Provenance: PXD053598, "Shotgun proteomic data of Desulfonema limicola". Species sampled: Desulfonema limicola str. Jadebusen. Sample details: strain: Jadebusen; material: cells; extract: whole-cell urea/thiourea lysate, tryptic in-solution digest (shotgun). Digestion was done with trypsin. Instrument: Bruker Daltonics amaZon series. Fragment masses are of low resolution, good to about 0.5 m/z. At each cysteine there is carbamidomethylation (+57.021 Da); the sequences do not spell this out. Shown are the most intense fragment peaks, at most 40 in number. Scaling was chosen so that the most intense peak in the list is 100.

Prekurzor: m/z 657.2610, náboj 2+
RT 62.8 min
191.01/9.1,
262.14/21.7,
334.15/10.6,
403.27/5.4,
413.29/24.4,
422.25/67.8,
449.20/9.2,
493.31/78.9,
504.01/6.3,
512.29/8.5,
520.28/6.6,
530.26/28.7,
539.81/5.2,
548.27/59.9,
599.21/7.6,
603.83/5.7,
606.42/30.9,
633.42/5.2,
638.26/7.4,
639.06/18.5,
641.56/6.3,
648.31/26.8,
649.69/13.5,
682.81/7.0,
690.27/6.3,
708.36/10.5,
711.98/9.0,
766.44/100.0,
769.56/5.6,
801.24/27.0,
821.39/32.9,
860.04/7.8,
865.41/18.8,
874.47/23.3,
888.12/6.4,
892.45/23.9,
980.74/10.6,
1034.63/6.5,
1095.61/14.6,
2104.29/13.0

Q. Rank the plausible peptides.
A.
* SMDDVCIACSR (confidence 0.99)

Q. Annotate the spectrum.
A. 262.14 y2 | 422.25 y3 | 493.31 y4 | 606.42 y5 | 766.44 y6 | 865.41 y7 | 1095.61 y9 | 334.15 b3 | 449.20 b4 | 548.27 b5 | 708.36 b6 | 821.39 b7 | 892.45 b8 | 530.26 b5-18 | 690.27 b6-18 | 874.47 b8-18 | 1034.63 b9-18 | 191.01 a2 | 520.28 a5 | 648.31 p-18(2+)

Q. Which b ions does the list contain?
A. b3, b4, b5, b6, b7 and b8.

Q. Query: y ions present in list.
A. y2, y3, y4, y5, y6, y7 and y9.